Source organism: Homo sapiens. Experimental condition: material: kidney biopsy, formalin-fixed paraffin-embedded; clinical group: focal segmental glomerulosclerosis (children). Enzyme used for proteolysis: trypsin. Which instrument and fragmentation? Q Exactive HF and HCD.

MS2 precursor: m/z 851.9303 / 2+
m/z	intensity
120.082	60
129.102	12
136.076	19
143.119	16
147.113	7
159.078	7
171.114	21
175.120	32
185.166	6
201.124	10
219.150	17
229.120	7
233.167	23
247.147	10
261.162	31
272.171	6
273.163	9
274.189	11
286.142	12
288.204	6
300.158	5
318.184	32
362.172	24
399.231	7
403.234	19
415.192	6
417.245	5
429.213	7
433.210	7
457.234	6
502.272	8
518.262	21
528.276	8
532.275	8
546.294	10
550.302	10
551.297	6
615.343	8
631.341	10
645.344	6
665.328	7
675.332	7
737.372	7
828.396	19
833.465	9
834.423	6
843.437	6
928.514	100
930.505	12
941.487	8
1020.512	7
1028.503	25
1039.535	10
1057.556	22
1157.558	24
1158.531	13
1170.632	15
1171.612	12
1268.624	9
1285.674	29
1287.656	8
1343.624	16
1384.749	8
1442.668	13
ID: IFVE(cam)ESIYDEFVR, probability 0.45 or (cam)-IFVEESIYDEFVR, probability 0.30 or other, probability 0.25
Ions assigned, assuming the first: 175.120 -> y_1, 274.189 -> y_2, 550.302 -> y_4, 665.328 -> y_5, 828.396 -> y_6, 941.487 -> y_7, 1028.503 -> y_8, 1157.558 -> y_9, 1343.624 -> y_10, 261.162 -> b_2, 546.294 -> b_4, 675.332 -> b_5, 1020.512 -> b_8-18, 233.167 -> a_2, 433.210 -> int. FVE(cam), 120.082 -> immonium F, 136.076 -> immonium Y